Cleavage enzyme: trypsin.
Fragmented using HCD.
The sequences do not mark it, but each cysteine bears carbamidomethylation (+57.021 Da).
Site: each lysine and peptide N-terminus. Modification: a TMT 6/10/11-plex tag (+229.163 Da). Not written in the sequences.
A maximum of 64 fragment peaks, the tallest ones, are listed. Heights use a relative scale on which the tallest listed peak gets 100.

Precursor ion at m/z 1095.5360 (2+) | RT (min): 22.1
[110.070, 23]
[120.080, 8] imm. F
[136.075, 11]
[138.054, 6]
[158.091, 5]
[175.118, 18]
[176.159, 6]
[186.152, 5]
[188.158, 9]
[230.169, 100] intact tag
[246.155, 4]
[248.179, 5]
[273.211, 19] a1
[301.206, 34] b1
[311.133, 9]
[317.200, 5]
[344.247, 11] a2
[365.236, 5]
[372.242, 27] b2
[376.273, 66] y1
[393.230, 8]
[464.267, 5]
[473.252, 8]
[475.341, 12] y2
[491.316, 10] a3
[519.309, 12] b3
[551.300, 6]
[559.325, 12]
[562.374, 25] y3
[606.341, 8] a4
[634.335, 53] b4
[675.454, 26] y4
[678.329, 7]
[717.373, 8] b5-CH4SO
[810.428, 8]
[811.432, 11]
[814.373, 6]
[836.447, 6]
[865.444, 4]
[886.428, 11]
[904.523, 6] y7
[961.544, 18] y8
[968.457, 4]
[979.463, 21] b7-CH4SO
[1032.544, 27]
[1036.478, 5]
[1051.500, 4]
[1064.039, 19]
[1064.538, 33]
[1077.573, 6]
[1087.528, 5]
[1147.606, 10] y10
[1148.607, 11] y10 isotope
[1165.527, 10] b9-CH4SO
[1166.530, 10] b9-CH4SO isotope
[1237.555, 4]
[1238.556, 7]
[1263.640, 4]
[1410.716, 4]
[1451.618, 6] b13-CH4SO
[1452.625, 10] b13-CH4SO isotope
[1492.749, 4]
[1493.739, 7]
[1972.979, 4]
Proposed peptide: AAFDM[Oxidation]FDADGGGDISVK, probability 99%
Mods: oxidation on M5
Chemical formula: C90[13C]8H150N20[15N]2O32S
Theoretical neutral mass: 2189.0716 Da
Mass error: -6.5 ppm
Share of listed intensity explained: 61%
Cleavages seen: 11 of 16
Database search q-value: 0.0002
Order not fixed by the main ion series: M5-D7, A8-D9, G11-D13